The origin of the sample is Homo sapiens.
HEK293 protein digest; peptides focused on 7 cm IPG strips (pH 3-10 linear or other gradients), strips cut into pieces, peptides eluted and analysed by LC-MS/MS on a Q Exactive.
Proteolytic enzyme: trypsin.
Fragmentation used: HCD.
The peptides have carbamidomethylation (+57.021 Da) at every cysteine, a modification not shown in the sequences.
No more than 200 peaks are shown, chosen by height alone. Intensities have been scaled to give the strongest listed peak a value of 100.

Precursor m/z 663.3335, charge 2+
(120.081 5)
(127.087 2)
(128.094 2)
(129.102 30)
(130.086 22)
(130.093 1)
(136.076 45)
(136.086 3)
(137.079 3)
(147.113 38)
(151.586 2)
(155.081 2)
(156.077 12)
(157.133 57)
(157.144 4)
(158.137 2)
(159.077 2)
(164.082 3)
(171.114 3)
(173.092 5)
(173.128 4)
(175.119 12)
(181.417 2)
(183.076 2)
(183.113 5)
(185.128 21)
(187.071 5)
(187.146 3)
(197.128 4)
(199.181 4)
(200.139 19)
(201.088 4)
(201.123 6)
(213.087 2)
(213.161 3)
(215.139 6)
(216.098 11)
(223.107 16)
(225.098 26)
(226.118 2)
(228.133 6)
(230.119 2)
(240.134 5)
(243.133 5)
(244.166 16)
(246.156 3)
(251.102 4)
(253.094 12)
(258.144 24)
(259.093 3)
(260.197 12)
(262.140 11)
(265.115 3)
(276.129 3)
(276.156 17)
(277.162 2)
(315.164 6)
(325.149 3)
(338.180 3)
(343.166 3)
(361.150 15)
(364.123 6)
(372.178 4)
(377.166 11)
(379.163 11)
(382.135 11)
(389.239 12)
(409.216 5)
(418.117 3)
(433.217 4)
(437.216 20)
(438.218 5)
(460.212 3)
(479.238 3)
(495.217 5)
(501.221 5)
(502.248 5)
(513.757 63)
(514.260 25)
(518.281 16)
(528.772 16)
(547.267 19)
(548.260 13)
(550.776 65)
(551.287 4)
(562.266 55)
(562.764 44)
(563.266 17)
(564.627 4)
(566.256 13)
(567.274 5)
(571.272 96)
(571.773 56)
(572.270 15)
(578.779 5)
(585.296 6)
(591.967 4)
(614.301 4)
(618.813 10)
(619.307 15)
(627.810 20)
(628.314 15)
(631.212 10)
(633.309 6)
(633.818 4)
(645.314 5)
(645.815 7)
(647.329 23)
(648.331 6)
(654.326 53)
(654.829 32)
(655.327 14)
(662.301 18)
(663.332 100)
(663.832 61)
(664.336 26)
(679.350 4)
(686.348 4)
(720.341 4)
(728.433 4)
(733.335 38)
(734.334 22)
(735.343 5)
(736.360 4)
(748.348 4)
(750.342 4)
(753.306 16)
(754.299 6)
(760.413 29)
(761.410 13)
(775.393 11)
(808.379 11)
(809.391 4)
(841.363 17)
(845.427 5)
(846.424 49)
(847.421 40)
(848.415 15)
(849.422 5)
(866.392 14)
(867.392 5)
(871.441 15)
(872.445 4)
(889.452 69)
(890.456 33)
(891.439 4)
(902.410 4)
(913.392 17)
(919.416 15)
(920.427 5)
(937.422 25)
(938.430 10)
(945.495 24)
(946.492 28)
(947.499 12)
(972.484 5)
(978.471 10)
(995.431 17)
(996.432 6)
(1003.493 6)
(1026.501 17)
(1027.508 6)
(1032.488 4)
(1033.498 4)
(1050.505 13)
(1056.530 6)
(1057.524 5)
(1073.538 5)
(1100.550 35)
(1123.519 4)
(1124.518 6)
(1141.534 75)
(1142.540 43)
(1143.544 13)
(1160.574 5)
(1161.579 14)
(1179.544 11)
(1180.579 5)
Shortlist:
1. ALN(+0.98)HEIEELEK | 99%
Modifications: deamidation on N3 | Backbone bonds with an ion: 10 of 10 | Species: Homo sapiens | Measured neutral mass: 1324.652 Da
Explained peaks: 129.102 = y1-H2O | 130.086 = y1-NH3 | 147.113 = y1 | 157.133 = a2 | 158.137 = a2 M+1 | 185.128 = b2 | 215.139 = int EI-CO | 225.098 = int N(+0.98)H-CO | 243.133 = int EI | 253.094 = int N(+0.98)H | 258.144 = y2-H2O | 259.093 = int EE | 276.156 = y2 | 277.162 = y2 M+1 | 315.164 = y5-H2O^2+ | 364.123 = int N(+0.98)HE-H2O | 372.178 = int EIE | 382.135 = int N(+0.98)HE | 389.239 = y3 | 409.216 = a4 | 437.216 = b4 | 438.218 = b4 M+1 | 460.212 = b8-H2O^2+ | 495.217 = int LN(+0.98)HE | 501.221 = int EIEE | 513.757 = y8^2+ | 514.260 = y8^2+ M+1 | 518.281 = y4 | 562.266 = y9-H2O^2+ | 562.764 = y9-H2O^2+ M+1 | 563.266 = y9-H2O^2+ M+2 | 566.256 = b5 | 571.272 = y9^2+ | 571.773 = y9^2+ M+1 | 572.270 = y9^2+ M+2 | 618.813 = y10-H2O^2+ | 619.307 = y10-NH3^2+ | 627.810 = y10^2+ | 628.314 = y10^2+ M+1 | 647.329 = y5 | 648.331 = y5 M+1 | 654.326 = precursor-H2O^2+ | 654.829 = precursor-H2O^2+ M+1 | 655.327 = precursor-H2O^2+ M+2 | 663.332 = precursor^2+ | 663.832 = precursor^2+ M+1 | 664.336 = precursor^2+ M+2 | 679.350 = b6 | 760.413 = y6 | 761.410 = y6 M+1 | 808.379 = b7 | 871.441 = y7-H2O | 872.445 = y7-H2O M+1 | 889.452 = y7 | 890.456 = y7 M+1 | 919.416 = b8-H2O | 920.427 = b8-H2O M+1 | 937.422 = b8 | 938.430 = b8 M+1 | 1026.501 = y8 | 1027.508 = y8 M+1 | 1032.488 = b9-H2O | 1033.498 = b9-H2O M+1 | 1050.505 = b9 | 1123.519 = y9-H2O | 1124.518 = y9-NH3 | 1141.534 = y9 | 1142.540 = y9 M+1 | 1143.544 = y9 M+2 | 1179.544 = b10